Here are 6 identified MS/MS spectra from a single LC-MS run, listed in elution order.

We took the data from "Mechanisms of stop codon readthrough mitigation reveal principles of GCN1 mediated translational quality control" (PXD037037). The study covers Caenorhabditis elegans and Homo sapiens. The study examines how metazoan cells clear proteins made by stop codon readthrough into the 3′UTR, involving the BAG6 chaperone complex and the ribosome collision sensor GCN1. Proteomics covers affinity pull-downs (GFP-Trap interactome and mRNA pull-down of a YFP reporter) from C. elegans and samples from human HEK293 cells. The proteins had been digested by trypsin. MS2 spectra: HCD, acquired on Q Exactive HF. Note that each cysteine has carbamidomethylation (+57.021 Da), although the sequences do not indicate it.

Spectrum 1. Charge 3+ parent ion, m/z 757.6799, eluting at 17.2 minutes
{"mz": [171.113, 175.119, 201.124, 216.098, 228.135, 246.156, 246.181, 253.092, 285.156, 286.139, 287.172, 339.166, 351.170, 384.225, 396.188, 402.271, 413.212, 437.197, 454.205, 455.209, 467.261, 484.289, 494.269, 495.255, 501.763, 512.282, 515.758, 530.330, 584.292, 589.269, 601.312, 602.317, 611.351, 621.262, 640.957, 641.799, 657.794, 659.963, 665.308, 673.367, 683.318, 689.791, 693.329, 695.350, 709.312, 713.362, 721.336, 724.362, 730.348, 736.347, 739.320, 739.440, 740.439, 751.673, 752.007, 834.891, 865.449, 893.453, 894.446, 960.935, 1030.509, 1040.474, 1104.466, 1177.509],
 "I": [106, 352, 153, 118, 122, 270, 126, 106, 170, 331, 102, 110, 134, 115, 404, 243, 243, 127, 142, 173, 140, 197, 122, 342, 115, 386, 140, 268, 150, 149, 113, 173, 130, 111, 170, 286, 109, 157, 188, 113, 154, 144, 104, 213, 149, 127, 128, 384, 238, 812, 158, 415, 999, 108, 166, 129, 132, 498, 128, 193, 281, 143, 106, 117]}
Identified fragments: 287.172 [y(3)-CH4SO] | 351.170 [y(3)] | 515.758 [b(8)++] | 584.292 [b(9)++] | 589.269 [y(11)-CH4SO++] | 621.262 [y(11)++] | 641.799 [b(10)++] | 657.794 [y(12)-CH4SO++] | 683.318 [b(11)-H2O++] | 689.791 [y(12)++] | 736.347 [parent-CH4SO+++] | 751.673 [parent-H2O+++] | 752.007 [parent-NH3+++] | 834.891 [b(14)++] | 865.449 [a(7)] | 893.453 [b(7)] | 960.935 [b(16)++] | 1030.509 [b(8)] | 1104.466 [y(10)]
Best hit: LRDEELHHHDTGVEHDGM[Oxidation]K
Conf.: 90%

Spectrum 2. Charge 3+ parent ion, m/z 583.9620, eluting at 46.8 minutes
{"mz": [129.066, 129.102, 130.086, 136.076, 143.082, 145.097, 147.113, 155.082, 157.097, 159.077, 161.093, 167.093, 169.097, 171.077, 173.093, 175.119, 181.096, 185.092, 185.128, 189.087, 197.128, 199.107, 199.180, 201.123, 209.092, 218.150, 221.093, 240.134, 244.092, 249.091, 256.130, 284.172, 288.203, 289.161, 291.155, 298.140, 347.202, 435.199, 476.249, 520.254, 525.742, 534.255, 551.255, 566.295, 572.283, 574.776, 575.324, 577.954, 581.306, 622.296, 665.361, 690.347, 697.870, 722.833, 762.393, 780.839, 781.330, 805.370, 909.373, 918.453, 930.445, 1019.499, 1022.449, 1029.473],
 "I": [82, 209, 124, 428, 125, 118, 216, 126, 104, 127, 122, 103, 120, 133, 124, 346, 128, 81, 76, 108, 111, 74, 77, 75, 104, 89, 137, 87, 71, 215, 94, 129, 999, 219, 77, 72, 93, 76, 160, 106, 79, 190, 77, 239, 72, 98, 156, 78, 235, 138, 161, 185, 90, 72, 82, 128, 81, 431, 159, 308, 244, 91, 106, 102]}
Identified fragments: 136.076 [Y immonium] | 175.119 [y(1)] | 199.107 [a(2)] | 209.092 [b(2)-H2O] | 288.203 [y(2)] | 534.255 [b(9)-H2O++] | 566.295 [y(4)] | 577.954 [parent-H2O+++] | 622.296 [b(5)-H2O] | 665.361 [y(5)] | 697.870 [y(11)++] | 722.833 [b(12)-H2O++] | 762.393 [y(12)++] | 930.445 [b(8)-H2O]
Best hit: EPEQRPPNHVYDLR
Conf.: 90%

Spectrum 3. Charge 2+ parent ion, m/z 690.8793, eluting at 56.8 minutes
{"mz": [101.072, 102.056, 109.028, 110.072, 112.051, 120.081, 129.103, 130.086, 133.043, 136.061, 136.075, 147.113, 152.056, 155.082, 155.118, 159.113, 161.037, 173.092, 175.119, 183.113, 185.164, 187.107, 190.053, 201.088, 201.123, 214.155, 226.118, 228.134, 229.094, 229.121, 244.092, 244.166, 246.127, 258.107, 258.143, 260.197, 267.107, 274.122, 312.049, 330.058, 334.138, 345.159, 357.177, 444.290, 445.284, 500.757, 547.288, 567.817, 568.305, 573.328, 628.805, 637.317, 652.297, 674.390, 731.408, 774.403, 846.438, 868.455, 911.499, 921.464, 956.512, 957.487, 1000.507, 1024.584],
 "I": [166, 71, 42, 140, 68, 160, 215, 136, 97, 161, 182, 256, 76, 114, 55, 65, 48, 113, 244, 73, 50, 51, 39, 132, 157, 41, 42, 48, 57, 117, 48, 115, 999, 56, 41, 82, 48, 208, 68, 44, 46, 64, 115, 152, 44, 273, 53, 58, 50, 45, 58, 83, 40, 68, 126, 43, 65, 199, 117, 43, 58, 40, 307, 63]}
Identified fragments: 101.072 [Q immonium] | 102.056 [E immonium] | 110.072 [H immonium] | 129.103 [y(1)-H2O] | 130.086 [y(1)-NH3] | 147.113 [y(1)] | 201.123 [a(2)] | 229.121 [b(2)] | 260.197 [y(2)] | 357.177 [b(3)] | 567.817 [y(10)-H2O++] | 568.305 [y(10)-NH3++] | 911.499 [y(8)] | 1024.584 [y(9)]
Best hit: VEQIGNHETLLK
Conf.: 90%

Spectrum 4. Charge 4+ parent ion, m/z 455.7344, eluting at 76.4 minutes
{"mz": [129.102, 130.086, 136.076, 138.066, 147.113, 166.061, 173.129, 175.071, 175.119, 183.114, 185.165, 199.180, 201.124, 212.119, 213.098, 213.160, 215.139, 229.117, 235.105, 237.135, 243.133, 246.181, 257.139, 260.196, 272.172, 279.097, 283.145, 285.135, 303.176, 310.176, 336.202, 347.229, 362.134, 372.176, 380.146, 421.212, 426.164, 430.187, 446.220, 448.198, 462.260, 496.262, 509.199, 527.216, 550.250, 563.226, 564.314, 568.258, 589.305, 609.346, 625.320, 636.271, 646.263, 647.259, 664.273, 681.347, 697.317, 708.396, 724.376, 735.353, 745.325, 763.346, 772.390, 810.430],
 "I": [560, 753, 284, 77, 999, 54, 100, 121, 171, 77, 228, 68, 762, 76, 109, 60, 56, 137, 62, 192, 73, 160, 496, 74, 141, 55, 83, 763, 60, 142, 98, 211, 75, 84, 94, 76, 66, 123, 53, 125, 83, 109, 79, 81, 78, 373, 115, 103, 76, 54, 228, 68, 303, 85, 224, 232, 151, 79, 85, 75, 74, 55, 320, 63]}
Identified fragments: 175.119 [y(1)] | 237.135 [b(2)] | 272.172 [y(2)] | 336.202 [b(3)] | 496.262 [y(4)] | 564.314 [b(5)] | 609.346 [y(5)] | 724.376 [y(6)]
Best hit: VHVIDVSQAM[Oxidation]DLSHPR
Conf.: 90%

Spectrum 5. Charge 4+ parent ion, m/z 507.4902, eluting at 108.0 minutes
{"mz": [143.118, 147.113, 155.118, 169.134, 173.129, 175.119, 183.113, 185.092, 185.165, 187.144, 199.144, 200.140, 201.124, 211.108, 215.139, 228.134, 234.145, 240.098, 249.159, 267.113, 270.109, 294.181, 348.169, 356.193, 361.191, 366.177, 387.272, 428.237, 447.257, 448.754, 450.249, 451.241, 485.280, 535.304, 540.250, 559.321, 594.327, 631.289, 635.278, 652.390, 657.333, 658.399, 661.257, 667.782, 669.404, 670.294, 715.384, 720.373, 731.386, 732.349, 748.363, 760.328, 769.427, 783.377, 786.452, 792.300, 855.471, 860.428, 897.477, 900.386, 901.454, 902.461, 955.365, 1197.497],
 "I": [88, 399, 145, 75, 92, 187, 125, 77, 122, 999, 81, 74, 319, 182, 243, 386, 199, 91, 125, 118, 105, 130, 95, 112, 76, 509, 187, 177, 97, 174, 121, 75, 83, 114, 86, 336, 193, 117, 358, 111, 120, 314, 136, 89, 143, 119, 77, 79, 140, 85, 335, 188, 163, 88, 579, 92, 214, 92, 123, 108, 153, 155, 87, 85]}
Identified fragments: 147.113 [y(1)] | 234.145 [y(2)] | 447.257 [y(4)] | 594.327 [y(5)] | 631.289 [b(5)] | 731.386 [y(6)] | 760.328 [b(6)] | 860.428 [y(7)]
Best hit: VMRDEEMYLEHFVNSK
Conf.: 90%

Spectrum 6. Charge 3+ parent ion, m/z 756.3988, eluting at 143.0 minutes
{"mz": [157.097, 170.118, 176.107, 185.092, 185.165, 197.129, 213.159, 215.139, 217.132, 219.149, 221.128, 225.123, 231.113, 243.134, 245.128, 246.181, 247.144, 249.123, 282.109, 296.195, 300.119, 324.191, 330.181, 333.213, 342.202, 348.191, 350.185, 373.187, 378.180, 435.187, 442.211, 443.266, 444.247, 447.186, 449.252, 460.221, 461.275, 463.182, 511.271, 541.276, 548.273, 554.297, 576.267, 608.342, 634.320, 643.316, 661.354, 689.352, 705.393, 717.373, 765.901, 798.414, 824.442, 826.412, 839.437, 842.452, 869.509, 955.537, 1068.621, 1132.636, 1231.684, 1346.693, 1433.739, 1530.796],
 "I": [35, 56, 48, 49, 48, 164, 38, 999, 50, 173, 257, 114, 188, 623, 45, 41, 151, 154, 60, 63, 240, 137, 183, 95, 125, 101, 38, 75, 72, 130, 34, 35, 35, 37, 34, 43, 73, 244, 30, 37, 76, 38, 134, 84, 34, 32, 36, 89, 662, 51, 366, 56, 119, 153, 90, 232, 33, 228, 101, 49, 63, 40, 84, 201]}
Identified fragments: 157.097 [int. PS-CO] | 185.092 [int. PS] | 185.165 [int. IV-CO] | 213.159 [int. IV] | 215.139 [a(2)] | 217.132 [int. FP-CO] | 219.149 [int. VF-CO] | 221.128 [int. FT-CO] | 225.123 [b(2)-H2O] | 231.113 [int. FT-H2O] | 243.134 [b(2)] | 245.128 [int. FP] | 246.181 [y(2)] | 247.144 [int. VF] | 249.123 [int. FT] | 282.109 [int. PSD-H2O] | 300.119 [int. PSD] | 324.191 [b(3)-H2O] | 330.181 [int. VFT-H2O] | 333.213 [y(3)] | 342.202 [b(3)] | 348.191 [int. VFT] | 373.187 [int. PFQ] | 443.266 [y(4)-H2O] | 444.247 [y(4)-NH3] | 447.186 [int. FPSD] | 460.221 [int. PFQS] | 461.275 [y(4)] | 463.182 [int. PSDY] | 576.267 [int. PSDYI] | 608.342 [y(5)] | 689.352 [int. PSDYIL] | 705.393 [y(6)] | 717.373 [y(12)++] | 765.901 [y(13)++] | 824.442 [y(7)-H2O] | 839.437 [y(14)++] | 842.452 [y(7)] | 955.537 [y(8)] | 1068.621 [y(9)] | 1231.684 [y(10)] | 1433.739 [y(12)] | 1530.796 [y(13)]
Best hit: EIVFTFPSDYILHPFQSVK
Conf.: 99%